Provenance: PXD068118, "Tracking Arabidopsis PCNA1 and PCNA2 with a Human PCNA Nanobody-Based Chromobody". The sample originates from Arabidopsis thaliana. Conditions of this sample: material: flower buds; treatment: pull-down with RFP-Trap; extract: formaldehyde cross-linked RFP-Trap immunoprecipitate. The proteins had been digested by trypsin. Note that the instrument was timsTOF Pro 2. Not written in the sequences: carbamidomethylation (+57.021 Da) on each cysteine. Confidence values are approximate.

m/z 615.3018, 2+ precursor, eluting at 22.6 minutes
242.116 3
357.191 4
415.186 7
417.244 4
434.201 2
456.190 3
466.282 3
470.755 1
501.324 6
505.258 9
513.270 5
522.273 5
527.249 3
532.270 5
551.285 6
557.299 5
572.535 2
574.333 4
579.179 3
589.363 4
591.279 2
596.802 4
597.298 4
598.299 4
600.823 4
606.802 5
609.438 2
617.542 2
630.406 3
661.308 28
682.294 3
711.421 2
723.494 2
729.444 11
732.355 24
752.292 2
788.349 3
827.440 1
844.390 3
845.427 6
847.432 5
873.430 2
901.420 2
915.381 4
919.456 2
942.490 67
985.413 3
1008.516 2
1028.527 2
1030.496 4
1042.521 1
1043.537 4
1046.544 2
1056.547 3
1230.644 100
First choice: ADTPIAEN(+0.98)EIR
Estimated probability: 99%
Not ruled out: nothing close
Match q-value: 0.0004
Residues the ladder does not order: A1-D2, E9-R11
Explained peaks:
- y3, 417.244
- y9-H2O++, 513.270
- y9++, 522.273
- y4, 532.270
- b6-H2O, 551.285
- prec-NH3++, 606.802
- y5, 661.308
- y6, 732.355
- y7-H2O, 827.440
- y7, 845.427
- y8, 942.490
- y9, 1043.537